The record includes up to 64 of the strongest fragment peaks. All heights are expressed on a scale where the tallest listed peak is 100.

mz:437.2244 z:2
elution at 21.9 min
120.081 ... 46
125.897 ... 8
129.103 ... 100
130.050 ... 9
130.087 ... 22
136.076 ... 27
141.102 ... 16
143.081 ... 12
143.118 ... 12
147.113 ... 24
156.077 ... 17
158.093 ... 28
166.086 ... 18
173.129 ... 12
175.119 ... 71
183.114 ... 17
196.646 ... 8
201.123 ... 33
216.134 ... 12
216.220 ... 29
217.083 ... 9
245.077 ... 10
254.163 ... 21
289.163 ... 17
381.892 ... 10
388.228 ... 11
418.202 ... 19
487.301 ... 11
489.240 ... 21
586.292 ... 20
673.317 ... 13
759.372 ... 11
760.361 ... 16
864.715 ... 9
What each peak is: y1-17 = 158.093, a2 = 173.129, y1 = 175.119, b2-18 = 183.114, b2 = 201.123, y3 = 289.163, y4 = 418.202, y5 = 489.240, y6 = 586.292, y7 = 673.317, y8 = 760.361
Peptide: LSSPAEGGR (0.99)
Mods: none
Bonds covered: 7 of 8
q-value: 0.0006
Residues whose order the peaks leave open: none

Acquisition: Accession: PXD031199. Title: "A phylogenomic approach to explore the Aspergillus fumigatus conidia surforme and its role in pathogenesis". Sample conditions: material: conidial surface peptides (trypsin shaving); medium: potato dextrose agar. The enzyme used for digestion was trypsin. Instrument used: Q Exactive HF.